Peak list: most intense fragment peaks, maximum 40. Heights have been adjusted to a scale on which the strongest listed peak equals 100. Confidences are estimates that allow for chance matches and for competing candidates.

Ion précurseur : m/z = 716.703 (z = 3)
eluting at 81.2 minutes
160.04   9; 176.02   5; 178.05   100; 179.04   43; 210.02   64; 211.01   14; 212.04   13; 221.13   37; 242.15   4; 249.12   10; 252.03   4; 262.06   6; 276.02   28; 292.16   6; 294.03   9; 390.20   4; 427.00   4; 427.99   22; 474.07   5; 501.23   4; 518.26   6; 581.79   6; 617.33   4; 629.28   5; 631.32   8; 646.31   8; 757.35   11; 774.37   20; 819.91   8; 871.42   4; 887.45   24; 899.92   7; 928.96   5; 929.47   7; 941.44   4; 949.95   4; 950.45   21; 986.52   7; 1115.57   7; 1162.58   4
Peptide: YKNEKELQEVIQQQNEK, 99%
Modifications: none
Molecular formula: C92H150N26O33
Explained intensity: 22%
Backbone bonds with an ion: 8 of 16
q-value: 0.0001
Species: Homo sapiens
Residues whose order the peaks leave open: Y1-K2, N3-Q8, N15-K17
Identified fragments: b2 = 292.16, y3 = 390.20, y4-17 = 501.23, y4 = 518.26, b9^2+ = 581.79, y5-17 = 629.28, b10^2+ = 631.32, y5 = 646.31, y6-17 = 757.35, y6 = 774.37, y7 = 887.45, y15^2+ = 928.96, y8 = 986.52, y9 = 1115.57, b9 = 1162.58

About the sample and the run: Species listed for the study: Homo sapiens and Mus musculus. Proteins were subjected to digestion with trypsin. The data come from Q Exactive.